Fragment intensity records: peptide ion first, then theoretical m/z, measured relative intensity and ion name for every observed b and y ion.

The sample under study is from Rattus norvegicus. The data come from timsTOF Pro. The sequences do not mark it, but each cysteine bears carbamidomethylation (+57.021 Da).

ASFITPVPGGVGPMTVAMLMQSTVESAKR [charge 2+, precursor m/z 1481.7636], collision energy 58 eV
306.145	778	b3
520.277	858	b5
617.329	699	b6
716.398	999	b7
927.493	168	b10
1005.532	681	y9
1026.562	362	b11
1083.583	195	b12
1311.677	566	b14

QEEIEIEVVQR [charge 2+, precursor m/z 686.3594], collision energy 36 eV
303.178	444	y2
387.151	999	b3
402.246	677	y3
629.278	261	b5
630.357	660	y5
743.441	266	y6
872.484	233	y7
985.568	155	y8
1114.610	455	y9

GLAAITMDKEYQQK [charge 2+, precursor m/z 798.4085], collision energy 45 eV
242.150	342	b3
275.171	212	y2
313.187	999	b4
403.230	356	y3
426.271	246	b5
527.319	739	b6
566.293	800	y4
695.336	390	y5
823.431	363	y6
938.458	520	y7
1069.498	185	y8
1170.546	349	y9
1193.587	89	b11
1283.630	363	y10
1354.667	349	y11
1425.704	329	y12

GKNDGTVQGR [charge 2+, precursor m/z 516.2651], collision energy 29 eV
300.167	647	b3
415.194	500	b4
459.267	344	y4
560.315	74	y5
573.263	393	b6
617.337	581	y6
672.331	491	b7
732.363	999	y7
846.406	835	y8

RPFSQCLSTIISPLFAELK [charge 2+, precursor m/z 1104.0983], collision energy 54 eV
389.239	999	y3
817.482	653	y7
904.514	320	y8
1130.682	559	y10
1303.683	599	b11
1390.715	746	b12

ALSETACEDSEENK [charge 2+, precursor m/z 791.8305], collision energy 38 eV
272.160	999	b3
401.203	846	b4
502.251	774	b5
519.241	432	y4
573.288	459	b6
606.273	963	y5
721.300	576	y6
733.319	729	b7
850.342	405	y7
862.361	477	b8
977.388	360	b9
1010.373	648	y8
1081.410	459	y9
1182.458	531	y10
1398.533	405	y12
1436.548	414	b13

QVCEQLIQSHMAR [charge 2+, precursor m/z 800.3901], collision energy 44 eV
246.156	780	y2
377.197	359	y3
388.165	307	b3
514.255	394	y4
517.208	394	b4
601.287	421	y5
645.266	500	b5
729.346	981	y6
758.350	254	b6
842.430	999	y7
955.514	464	y8
999.493	184	b8
1083.573	158	y9
1086.525	210	b9
1212.615	543	y10
1372.646	96	y11

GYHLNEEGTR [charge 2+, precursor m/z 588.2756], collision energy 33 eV
276.167	124	y2
333.188	330	y3
358.151	510	b3
462.231	241	y4
471.235	471	b4
585.278	294	b5
591.273	446	y5
705.316	559	y6
714.321	248	b6
818.400	999	y7
843.363	248	b7
900.385	298	b8
955.459	514	y8

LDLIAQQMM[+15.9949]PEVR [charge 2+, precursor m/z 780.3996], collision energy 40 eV
342.202	483	b3
403.230	612	y3
455.286	380	b4
500.283	999	y4
526.324	445	b5
647.318	889	y5
778.359	683	y6
782.441	509	b7
906.417	509	y7
913.481	458	b8
1034.476	580	y8
1060.517	445	b9
1105.513	541	y9
1218.597	226	y10